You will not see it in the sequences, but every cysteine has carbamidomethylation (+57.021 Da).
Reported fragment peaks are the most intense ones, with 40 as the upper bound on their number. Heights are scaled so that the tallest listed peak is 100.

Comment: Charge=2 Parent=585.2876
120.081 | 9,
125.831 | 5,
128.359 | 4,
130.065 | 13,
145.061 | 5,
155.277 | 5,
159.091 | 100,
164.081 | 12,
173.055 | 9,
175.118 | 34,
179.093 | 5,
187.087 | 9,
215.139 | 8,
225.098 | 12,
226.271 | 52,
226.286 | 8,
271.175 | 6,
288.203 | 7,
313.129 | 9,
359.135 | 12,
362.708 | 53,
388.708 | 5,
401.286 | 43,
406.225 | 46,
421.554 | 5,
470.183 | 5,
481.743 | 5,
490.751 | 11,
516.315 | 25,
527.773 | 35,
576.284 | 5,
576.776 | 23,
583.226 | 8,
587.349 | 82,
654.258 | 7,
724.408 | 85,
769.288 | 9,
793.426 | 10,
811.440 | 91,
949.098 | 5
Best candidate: N(deam)GWSHADLLR, probability 99%
Modifications: deamidation on N1; Molecular formula: C51H76N16O16; Residues the ladder does not order: none
Interpreted peaks: {"145.061": "a2+", "159.091": "immonium W", "173.055": "b2+", "175.118": "y1+", "225.098": "int SH", "271.175": "y2-NH3+", "288.203": "y2+", "359.135": "b3+", "362.708": "y6++", "401.286": "y3+", "406.225": "y7++", "490.751": "y8-NH3++", "516.315": "y4+", "527.773": "y9++", "576.284": "precursor-H2O++", "576.776": "precursor-NH3++", "583.226": "b5+", "587.349": "y5+", "654.258": "b6+", "724.408": "y6+", "769.288": "b7+", "793.426": "y7-H2O+", "811.440": "y7+"}

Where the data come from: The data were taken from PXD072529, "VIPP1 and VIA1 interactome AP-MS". Species listed for the study: Synechocystis sp. PCC 6803 and Chlamydomonas reinhardtii. Experimental condition: extract: co-immunoprecipitation eluate, in-gel trypsin digest. Cleavage enzyme: trypsin. Fragmentation by HCD.